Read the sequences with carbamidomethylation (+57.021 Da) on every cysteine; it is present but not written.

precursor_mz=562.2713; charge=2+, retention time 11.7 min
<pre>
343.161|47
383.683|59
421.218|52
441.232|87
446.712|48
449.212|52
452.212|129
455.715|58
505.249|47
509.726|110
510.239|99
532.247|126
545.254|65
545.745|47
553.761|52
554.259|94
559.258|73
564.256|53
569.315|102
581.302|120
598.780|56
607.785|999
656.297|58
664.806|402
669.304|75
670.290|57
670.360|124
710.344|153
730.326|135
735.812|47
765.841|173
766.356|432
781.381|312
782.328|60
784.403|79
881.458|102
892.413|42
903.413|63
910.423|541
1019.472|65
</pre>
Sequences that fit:
1. NVEAEYDRK, probability 99%
PTMs: none
Formula: C47H74N14O18
Calculated mass: 1122.5306 Da
Precursor error: -2.2 ppm
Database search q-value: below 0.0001
Explained peaks:
ion	m/z
y4	581.302
y5	710.344
y6	781.381
y7	910.423
y7(2+)	455.715
y8(2+)	505.249
b3	343.161
y7-H2O	892.413
y7-H2O(2+)	446.712
prec-NH3(2+)	553.761

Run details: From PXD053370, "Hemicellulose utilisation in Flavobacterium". The origin of the sample is Flavobacterium sp. F52. Sample details: strain: DSM2064 (UW101); material: whole cells; medium: minimal A medium with xyloglucan. The proteins had been digested by trypsin. The peptides were measured on Orbitrap Fusion.